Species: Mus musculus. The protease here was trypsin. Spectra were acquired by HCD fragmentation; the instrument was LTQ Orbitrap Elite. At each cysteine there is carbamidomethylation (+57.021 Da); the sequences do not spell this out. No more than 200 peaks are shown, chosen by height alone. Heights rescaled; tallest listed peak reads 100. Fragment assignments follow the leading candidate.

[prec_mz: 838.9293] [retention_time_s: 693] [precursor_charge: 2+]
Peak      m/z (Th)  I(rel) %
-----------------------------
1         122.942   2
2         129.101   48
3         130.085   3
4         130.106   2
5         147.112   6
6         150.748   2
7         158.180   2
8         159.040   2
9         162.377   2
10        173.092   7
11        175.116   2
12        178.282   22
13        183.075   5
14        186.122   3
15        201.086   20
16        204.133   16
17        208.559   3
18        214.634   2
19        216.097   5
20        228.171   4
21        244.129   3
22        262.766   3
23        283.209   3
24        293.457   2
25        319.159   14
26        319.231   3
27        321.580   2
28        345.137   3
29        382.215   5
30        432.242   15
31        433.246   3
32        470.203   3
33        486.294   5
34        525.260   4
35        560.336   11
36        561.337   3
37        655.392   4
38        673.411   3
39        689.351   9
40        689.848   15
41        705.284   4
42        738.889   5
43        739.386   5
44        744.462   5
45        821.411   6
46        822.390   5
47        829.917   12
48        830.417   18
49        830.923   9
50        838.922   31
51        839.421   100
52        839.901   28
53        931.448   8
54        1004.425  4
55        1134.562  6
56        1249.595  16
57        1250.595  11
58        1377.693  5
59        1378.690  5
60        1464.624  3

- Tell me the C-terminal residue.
  Lysine, i.e. K.

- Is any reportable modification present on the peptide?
  No modifications to list.

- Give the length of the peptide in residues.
  Residues: 15.

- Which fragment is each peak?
  147.112 → y1
204.133 → y2
319.159 → y3
432.242 → y4
560.336 → y5
673.411 → y6
744.462 → y7
1134.562 → y10
1249.595 → y11
1377.693 → y12
689.351 → y12(2+)
738.889 → y13(2+)
201.086 → b2
1004.425 → b9
129.101 → y1-18
130.085 → y1-17
186.122 → y2-18
183.075 → b2-18
525.260 → b5-18
173.092 → a2
829.917 → p-18(2+)
830.417 → p-17(2+)
838.922 → p(2+)
228.171 → internal VK
244.129 → internal KD
130.106 → y1-18 iso1
433.246 → y4 iso1
561.337 → y5 iso1
689.848 → y12(2+) iso1
739.386 → y13(2+) iso1
830.923 → p-17(2+) iso1
1250.595 → y11 iso1
1378.690 → y12 iso1

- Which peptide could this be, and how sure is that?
  EAVKDCTEALKLDGK - secure, 99%